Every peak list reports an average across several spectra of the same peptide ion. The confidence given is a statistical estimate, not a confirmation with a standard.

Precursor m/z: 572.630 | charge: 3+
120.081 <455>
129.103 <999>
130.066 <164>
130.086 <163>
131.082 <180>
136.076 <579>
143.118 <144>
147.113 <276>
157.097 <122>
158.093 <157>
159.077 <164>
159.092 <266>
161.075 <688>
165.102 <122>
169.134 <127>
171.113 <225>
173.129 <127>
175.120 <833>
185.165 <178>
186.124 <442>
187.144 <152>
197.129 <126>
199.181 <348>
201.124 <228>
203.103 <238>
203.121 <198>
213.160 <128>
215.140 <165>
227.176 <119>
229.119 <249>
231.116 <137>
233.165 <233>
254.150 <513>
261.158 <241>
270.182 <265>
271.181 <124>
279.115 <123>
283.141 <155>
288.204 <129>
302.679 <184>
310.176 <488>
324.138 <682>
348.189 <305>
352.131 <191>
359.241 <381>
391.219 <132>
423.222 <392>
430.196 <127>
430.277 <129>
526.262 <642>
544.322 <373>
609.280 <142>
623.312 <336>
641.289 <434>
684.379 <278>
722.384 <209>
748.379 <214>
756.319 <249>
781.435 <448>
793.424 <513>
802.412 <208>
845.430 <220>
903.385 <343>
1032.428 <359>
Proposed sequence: IGVLTSGGDAPGM[Oxidation]NAAIR
Conf.: very strong
Calculated monoisotopic mass: 1714.8672 Da
Bond coverage: 9 of 17
Protein: ATP-dependent 6-phosphofructokinase isozyme 1 (pfkA, P0A796)
Species: Escherichia coli
Explained peaks:
  175.120 y1
  288.204 y2
  359.241 y3
  430.277 y4
  544.322 y5
  748.379 y7
  845.430 y8
  423.222 y8^2
  171.113 b2
  270.182 b3
  158.093 y1-17
  684.379 y7-64
  781.435 y8-64
  391.219 y8-64^2
  143.118 a2

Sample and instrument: Source species: Escherichia coli. Ions fragmented via HCD.